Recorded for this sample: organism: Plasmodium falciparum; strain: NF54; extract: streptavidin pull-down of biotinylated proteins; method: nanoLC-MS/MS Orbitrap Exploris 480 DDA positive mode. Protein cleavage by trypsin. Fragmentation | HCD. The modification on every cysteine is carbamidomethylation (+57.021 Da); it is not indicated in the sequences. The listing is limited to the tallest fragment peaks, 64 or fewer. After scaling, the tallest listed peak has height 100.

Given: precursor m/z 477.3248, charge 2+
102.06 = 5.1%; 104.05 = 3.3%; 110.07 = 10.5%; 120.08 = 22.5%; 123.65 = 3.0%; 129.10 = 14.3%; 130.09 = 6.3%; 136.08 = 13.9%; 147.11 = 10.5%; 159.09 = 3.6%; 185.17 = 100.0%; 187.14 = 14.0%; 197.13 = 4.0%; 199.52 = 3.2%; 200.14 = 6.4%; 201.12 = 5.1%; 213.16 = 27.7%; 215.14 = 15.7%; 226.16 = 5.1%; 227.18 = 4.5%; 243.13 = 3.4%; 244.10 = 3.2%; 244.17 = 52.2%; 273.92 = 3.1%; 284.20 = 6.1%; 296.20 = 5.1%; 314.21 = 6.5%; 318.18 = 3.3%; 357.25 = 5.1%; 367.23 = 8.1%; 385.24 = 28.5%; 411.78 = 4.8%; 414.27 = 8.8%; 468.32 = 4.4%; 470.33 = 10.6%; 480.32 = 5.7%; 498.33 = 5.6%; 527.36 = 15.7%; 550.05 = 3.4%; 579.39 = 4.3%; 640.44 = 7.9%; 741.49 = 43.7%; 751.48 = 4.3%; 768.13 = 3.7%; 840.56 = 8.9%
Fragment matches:
mz,ion
185.17,a2
244.17,y2
741.49,y7
385.24,internal-TILG
213.16,b2
527.36,y5
215.14,internal-TI
129.10,y1-H2O
187.14,internal-TI-CO
147.11,y1
840.56,y8
414.27,y4
640.44,y6
314.21,b3
130.09,y1-NH3
284.20,internal-ILG
296.20,b3-H2O
357.25,y3
201.12,internal-VT
226.16,y2-H2O
411.78,y8-H2O++
227.18,internal-IL
468.32,precursor-H2O++
579.39,b6-H2O
197.13,internal-TI-H2O
Sequence: IVTILGIPK
Match confidence: very high
Mods: none; Molecular formula: C46H84N10O11; Monoisotopic mass: 952.6321 Da; Precursor error: +3.1 ppm; Share of listed intensity explained: 76%; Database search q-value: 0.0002